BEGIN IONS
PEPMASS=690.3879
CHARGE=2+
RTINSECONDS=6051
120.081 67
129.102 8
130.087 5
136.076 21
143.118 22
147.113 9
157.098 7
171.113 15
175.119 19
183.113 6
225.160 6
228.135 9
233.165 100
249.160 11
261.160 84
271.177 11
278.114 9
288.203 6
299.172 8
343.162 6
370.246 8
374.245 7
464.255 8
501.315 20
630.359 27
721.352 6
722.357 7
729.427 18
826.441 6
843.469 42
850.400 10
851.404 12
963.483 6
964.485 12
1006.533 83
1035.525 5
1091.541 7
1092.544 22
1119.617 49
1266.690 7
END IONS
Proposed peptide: IFIYNVENVIR
Estimated confidence: near certain
Not ruled out: -
Formula: C65H102N16O17
Monoisotopic mass: 1378.7609 Da
Error: +0.3 ppm
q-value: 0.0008
Measured neutral mass: 1378.761 Da
Residues the ladder does not order: N8-V9
Interpreted peaks:
* 120.081 = Imm-F
* 136.076 = Imm-Y
* 175.119 = y1+
* 233.165 = a2+
* 261.160 = b2+
* 271.177 = y2-NH3+
* 278.114 = int(YN)
* 288.203 = y2+
* 343.162 = int(NVE)
* 370.246 = y3-NH3+
* 374.245 = b3+
* 501.315 = y4+
* 630.359 = y5+
* 729.427 = y6+
* 826.441 = y7-NH3+
* 843.469 = y7+
* 1006.533 = y8+
* 1119.617 = y9+
* 1266.690 = y10+

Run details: Recorded for this sample: organism: Clostridium kluyveri-dominated enrichment culture; material: cell pellet; medium: mineral medium. Enzyme used for proteolysis: trypsin. Acquired on Q Exactive with HCD.